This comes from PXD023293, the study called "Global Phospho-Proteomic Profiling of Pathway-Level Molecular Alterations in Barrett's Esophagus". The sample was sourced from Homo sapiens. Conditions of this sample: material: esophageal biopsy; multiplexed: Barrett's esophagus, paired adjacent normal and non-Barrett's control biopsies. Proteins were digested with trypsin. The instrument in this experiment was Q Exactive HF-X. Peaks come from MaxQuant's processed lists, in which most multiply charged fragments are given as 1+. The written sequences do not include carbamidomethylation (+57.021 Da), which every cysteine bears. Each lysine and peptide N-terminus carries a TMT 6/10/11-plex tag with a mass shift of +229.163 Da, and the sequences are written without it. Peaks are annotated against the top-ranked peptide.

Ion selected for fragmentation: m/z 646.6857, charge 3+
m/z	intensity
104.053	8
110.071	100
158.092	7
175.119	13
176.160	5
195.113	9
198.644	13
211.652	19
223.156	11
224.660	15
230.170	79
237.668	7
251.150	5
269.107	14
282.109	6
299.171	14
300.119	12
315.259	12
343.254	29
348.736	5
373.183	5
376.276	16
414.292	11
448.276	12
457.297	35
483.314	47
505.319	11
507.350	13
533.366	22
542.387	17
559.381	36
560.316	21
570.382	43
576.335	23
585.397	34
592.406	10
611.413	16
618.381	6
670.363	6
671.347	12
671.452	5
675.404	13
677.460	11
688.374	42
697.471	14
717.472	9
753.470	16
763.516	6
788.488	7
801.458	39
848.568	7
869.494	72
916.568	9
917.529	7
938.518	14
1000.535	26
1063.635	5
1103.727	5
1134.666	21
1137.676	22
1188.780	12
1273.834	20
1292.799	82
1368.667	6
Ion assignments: y1 (175.12), y5 (560.32), y6 (688.37), y7 (801.46), y8 (938.52), y12 (1368.67), b1 (343.25), b2 (457.30), b3 (570.38), b6 (869.49), b7 (1000.54), y1-NH3 (158.09), y3-NH3 (373.18), y6-H2O (670.36), y6-NH3 (671.35), a1 (315.26), a3 (542.39), int HI-CO (223.16), int HI (251.15), int MH (269.11), int PSD-H2O (282.11), int IQG (299.17), int PSD (300.12), M immonium (104.05), H immonium (110.07), cleaved tag (230.17)
Candidate sequences:
* LNLPSDMHIQGLQSR (0.99)
PTMs: only the fixed ones
Chemical formula: C80[13C]4H141N24[15N]O25S
Theoretical neutral mass: 1937.0356 Da
Mass error: -0.2 ppm
Matched intensity: 52%
Bonds covered: 9 of 14
Species: Homo sapiens
Precursor neutral mass: 1937.035 Da